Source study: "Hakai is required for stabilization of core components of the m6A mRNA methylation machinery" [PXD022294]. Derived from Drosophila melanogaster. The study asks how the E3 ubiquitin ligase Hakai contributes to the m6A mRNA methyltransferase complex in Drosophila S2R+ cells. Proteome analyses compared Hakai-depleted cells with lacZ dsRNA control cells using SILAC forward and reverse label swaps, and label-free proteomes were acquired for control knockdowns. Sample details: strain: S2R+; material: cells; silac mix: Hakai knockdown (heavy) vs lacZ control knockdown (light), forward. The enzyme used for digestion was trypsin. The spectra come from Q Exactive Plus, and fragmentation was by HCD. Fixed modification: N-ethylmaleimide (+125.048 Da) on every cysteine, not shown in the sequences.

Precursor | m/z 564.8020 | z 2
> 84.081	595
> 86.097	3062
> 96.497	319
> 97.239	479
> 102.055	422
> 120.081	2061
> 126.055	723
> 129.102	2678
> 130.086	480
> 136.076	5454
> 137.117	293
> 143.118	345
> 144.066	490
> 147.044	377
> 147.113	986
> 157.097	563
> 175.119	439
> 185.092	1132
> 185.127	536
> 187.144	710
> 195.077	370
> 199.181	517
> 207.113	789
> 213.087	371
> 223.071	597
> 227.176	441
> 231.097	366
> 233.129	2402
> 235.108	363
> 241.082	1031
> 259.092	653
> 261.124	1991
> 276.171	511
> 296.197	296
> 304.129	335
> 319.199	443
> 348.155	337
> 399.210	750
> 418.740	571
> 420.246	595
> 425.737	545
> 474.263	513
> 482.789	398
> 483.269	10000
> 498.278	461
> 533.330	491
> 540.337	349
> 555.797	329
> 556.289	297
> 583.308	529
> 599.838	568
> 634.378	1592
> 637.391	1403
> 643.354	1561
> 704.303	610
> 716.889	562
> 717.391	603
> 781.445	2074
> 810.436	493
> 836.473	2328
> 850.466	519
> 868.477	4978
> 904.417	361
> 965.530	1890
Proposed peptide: YPSFTLSSVK
Confidence: confident, 99%
Molecular formula: C53H81N11O16; Theoretical neutral mass: 1127.5863 Da; Precursor mass error: +2.8 ppm; Matched intensity: 67%; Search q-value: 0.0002
Fragment annotation: 147.113 y1, 420.246 y4, 533.330 y5, 634.378 y6, 781.445 y7, 868.477 y8, 965.530 y9, 483.269 y9^2, 261.124 b2, 348.155 b3, 129.102 y1-18, 130.086 y1-17, 850.466 y8-18, 425.737 y8-18^2, 474.263 y9-18^2, 233.129 a2, 555.797 parent-18^2, 556.289 parent-17^2, 157.097 int. PS-28, 185.092 int. PS, 207.113 int. SF-28, 235.108 int. SF, 84.081 Imm-K-17, 86.097 Imm-L/I, 120.081 Imm-F, 136.076 Imm-Y